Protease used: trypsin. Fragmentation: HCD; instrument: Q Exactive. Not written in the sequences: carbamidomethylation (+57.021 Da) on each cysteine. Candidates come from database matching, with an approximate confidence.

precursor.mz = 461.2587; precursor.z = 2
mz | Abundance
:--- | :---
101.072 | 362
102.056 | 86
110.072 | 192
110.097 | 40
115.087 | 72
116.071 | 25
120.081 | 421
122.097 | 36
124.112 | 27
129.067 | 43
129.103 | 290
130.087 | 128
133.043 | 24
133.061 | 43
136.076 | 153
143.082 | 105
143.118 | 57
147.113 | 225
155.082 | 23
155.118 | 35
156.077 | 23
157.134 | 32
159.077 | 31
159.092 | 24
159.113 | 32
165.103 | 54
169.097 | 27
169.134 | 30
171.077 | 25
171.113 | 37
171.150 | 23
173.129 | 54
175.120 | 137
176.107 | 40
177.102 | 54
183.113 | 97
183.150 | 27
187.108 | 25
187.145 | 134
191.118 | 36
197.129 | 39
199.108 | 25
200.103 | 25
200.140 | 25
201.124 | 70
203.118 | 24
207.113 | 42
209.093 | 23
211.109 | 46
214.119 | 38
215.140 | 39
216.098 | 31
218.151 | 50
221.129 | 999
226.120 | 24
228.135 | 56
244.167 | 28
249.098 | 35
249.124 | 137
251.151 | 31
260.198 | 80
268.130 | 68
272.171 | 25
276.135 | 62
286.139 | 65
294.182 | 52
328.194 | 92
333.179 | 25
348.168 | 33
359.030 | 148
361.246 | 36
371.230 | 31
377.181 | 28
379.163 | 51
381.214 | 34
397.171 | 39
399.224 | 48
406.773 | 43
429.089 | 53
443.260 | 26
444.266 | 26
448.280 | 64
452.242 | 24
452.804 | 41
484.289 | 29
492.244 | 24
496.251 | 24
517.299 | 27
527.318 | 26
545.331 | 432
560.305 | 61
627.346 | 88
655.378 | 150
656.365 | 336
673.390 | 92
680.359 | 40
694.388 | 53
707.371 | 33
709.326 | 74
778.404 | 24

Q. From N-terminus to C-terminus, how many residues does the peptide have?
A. The peptide is 8 residues long.

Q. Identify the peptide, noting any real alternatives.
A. TFQPSTIK
Estimated confidence: confident

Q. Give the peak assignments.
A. 147.11: y1 +K | 260.20: y2 +I | 361.25: y3 +T | 448.28: y4 +S | 545.33: y5 +P | 673.39: y6 +Q | 249.12: b2 +TF | 377.18: b3 +Q | 129.10: y1-H2O | 130.09: y1-NH3 | 527.32: y5-H2O | 655.38: y6-H2O | 656.37: y6-NH3 | 328.19: y6-H2O++ | 221.13: a2 | 187.15: TI-CO internal | 197.13: TI-H2O internal | 215.14: TI internal | 226.12: QP internal | 268.13: PST-H2O internal | 276.14: FQ internal | 286.14: PST internal | 399.22: PSTI internal | 101.07: imm(Q) | 120.08: imm(F)

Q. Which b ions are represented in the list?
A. b2 and b3.